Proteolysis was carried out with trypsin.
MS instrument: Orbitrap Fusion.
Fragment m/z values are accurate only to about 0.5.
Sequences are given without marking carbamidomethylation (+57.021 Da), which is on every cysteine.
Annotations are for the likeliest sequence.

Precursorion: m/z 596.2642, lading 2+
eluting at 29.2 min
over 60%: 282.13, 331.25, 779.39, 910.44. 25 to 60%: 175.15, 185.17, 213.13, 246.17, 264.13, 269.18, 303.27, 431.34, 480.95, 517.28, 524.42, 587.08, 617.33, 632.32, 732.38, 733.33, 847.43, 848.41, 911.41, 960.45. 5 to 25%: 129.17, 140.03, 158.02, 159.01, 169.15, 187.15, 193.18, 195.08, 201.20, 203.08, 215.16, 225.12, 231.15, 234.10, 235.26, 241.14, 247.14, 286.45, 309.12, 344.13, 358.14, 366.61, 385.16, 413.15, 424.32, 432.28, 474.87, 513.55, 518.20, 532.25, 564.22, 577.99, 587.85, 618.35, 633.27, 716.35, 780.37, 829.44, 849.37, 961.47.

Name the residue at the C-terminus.
Arginine (R)

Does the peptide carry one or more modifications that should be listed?
Nope.

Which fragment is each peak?
175.15: y1, 264.13: b3-H2O, 282.13: b3, 331.25: y3, 385.16: a4, 413.15: b4, 431.34: b8²⁺, 517.28: y5, 518.20: y5 isotope, 524.42: y9²⁺, 532.25: a5, 587.08: precursor-H2O²⁺, 632.32: y6, 633.27: y6 isotope, 779.39: y7, 780.37: y7 isotope, 910.44: y8, 911.41: y8 isotope

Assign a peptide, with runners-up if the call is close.
GSHMFDADGVR
Posterior probability: 0.99
Not ruled out: none

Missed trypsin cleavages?
None.

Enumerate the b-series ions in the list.
b3, b4 and b8.

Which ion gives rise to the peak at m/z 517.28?
m/z 517.28 represents y5, namely the last 5 residues (ADGVR), charge 1+.